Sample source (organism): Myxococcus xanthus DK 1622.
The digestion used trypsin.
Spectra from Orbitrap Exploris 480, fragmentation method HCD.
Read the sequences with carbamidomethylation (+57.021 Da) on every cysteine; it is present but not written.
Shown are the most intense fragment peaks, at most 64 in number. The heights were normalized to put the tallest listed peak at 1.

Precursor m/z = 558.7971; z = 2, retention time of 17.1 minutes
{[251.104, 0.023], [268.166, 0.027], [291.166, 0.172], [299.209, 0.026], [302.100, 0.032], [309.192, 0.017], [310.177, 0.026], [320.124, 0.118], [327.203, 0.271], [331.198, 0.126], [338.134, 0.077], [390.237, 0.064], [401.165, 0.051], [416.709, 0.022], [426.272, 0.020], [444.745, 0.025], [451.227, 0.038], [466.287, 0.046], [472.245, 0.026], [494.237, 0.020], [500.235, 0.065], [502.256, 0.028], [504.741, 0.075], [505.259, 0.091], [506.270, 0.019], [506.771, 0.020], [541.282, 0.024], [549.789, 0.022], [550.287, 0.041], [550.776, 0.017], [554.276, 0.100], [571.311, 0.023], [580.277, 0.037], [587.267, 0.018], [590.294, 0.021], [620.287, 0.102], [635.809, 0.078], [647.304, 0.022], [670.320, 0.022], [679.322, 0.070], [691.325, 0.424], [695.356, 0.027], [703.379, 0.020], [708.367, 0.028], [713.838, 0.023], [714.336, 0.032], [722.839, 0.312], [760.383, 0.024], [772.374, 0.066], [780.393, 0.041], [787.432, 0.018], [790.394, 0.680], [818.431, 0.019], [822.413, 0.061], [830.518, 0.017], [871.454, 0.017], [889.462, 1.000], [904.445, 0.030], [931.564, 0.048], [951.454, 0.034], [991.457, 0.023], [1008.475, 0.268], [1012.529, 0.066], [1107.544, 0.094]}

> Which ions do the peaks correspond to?
291.166 (y3); 299.209 (a3); 302.100 (internal ADD); 309.192 (b3-H2O); 310.177 (b3-NH3); 327.203 (b3); 390.237 (y4); 401.165 (internal VADD); 426.272 (b4); 505.259 (y5); 549.789 (precursor-H2O++); 550.287 (precursor-NH3++); 620.287 (y6); 691.325 (y7); 790.394 (y8); 871.454 (y9-H2O); 889.462 (y9)

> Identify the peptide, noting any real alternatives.
NIVVADDVSGK, probability 99%
Apparently also in the isolation window: MVSSYVGENKEFER/3 at m/z 558.93, with 451.227 (y3); 708.367 (y5); 822.413 (y6); 951.454 (y7); 1008.475 (y8); 1107.544 (y9)